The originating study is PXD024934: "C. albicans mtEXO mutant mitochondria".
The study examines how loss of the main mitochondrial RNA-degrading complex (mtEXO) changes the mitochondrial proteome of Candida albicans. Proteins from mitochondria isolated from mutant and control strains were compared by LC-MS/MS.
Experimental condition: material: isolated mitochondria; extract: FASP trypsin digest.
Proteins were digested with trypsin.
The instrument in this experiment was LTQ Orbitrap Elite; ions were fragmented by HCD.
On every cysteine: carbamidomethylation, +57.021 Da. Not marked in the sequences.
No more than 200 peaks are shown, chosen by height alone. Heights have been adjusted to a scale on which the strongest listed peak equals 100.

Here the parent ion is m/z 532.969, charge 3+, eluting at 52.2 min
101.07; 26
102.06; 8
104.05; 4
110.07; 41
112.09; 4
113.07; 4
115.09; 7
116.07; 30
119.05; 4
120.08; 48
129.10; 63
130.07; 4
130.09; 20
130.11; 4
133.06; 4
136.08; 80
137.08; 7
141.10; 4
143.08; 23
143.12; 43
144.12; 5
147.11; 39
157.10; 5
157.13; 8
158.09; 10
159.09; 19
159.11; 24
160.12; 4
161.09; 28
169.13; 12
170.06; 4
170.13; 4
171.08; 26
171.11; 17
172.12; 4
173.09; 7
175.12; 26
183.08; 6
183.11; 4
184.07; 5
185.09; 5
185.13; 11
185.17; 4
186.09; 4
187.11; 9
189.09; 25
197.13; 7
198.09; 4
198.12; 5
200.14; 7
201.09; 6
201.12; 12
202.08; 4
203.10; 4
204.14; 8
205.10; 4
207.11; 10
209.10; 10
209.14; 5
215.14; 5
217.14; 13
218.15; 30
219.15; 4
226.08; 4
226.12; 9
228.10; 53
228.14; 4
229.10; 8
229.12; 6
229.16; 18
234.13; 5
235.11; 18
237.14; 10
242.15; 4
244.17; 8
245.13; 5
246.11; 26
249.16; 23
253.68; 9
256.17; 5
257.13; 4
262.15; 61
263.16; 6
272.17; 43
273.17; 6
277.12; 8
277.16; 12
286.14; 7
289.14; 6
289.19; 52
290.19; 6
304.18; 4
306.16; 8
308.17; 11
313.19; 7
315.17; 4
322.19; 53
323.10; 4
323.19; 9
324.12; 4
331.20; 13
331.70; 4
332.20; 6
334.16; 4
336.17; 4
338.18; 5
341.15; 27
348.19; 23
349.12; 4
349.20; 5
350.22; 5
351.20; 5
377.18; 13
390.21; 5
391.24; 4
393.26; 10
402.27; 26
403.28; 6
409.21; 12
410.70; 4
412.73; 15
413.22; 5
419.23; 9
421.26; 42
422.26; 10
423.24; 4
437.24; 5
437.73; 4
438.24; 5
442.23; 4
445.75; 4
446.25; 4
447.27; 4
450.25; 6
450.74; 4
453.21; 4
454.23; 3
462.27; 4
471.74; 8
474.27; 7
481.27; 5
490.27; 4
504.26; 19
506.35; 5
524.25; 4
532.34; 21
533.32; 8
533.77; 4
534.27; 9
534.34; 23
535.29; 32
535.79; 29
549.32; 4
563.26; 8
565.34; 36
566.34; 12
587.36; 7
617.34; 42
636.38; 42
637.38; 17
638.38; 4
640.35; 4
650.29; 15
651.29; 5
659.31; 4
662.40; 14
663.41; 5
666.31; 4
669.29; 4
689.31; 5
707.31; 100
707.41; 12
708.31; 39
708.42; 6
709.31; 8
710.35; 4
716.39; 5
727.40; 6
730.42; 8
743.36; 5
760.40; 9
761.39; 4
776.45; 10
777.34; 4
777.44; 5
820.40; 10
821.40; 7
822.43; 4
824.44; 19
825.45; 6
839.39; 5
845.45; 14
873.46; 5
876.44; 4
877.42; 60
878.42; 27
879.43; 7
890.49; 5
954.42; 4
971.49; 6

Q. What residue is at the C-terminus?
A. That is lysine (K).

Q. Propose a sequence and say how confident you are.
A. IAHVIQNNAAYIAAK
Probability: 0.99

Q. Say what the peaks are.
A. 101.07 [immonium Q], 110.07 [immonium H], 129.10 [y1-H2O], 130.09 [y1-NH3], 130.11 [y1-H2O isotope], 136.08 [immonium Y], 137.08 [immonium Y isotope], 147.11 [y1], 157.13 [a2], 185.13 [b2], 200.14 [y2-H2O], 201.12 [y2-NH3], 218.15 [y2], 219.15 [y2 isotope], 256.17 [int IAA], 257.13 [int NAA], 289.19 [y3], 290.19 [y3 isotope], 304.18 [b3-H2O], 308.17 [int AHV], 322.19 [b3], 323.19 [b3 isotope], 348.19 [int AYI], 349.20 [int AYI isotope], 350.22 [int HVI], 393.26 [a4], 402.27 [y4], 403.28 [y4 isotope], 419.23 [int AAYI], 421.26 [b4], 422.26 [b4 isotope], 437.24 [b8-NH3 2+], 445.75 [b8 2+], 446.25 [b8 2+ isotope], 481.27 [b9 2+], 565.34 [y5], 566.34 [y5 isotope], 636.38 [y6], 637.38 [y6 isotope], 638.38 [y6 2nd isotope], 662.40 [b6], 663.41 [b6 isotope], 707.41 [y7], 708.42 [y7 isotope], 776.45 [b7], 873.46 [b8-NH3], 890.49 [b8]
Another precursor seems to contribute: STGIGSWDSR (2+, m/z 533.25): 175.12 [y1], 189.09 [b2], 246.11 [b3], 262.15 [y2], 377.18 [y3], 563.26 [y4], 650.29 [y5], 707.31 [y6], 820.40 [y7], 877.42 [y8]